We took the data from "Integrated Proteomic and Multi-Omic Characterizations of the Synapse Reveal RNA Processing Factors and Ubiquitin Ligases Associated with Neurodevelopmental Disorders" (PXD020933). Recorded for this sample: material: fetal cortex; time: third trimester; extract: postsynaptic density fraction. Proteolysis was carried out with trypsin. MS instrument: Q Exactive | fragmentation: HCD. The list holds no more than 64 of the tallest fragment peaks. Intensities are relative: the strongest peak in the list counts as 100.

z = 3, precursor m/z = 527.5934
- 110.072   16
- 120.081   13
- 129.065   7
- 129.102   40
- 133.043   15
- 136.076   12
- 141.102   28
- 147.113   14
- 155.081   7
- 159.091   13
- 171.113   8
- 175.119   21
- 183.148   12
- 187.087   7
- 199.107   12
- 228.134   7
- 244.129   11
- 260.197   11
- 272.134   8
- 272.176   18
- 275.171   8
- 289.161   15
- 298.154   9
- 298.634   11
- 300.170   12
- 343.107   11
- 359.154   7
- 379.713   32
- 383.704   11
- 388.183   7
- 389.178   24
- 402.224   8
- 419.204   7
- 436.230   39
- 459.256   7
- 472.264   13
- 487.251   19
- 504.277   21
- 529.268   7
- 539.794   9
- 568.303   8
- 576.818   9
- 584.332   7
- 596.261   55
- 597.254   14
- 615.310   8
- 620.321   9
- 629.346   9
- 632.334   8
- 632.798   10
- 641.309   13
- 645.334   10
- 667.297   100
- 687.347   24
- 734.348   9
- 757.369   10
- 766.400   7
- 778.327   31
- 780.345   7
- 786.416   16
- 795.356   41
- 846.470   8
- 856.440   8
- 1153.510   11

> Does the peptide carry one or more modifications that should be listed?
Yes. To report: carbamidomethylation on C10.

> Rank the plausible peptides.
LWKDSGVQAC(cam)FNR
Certainty: firm

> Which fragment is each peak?
immonium F 120.081 | immonium C(cam) 133.043 | immonium W 159.091 | y1 175.119 | internal VQ 228.134 | internal KD 244.129 | y2-NH3 272.134 | a2 272.176 | y2 289.161 | y4(2+) 298.634 | b2 300.170 | internal DSGV 359.154 | internal KDSG 388.183 | y3-NH3 419.204 | y3 436.230 | y4 596.261 | y11(2+) 641.309 | y5 667.297 | b6 687.347 | y12(2+) 734.348 | y6-NH3 778.327 | b7 786.416 | y6 795.356 | y10 1153.510

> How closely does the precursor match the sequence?
The error is +1.2 ppm, given a calculated m/z of 527.5928.

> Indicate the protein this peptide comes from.
Guanine nucleotide-binding protein G(i) subunit alpha-1 (GNAI1, P63096, Homo sapiens), residues 130 to 142.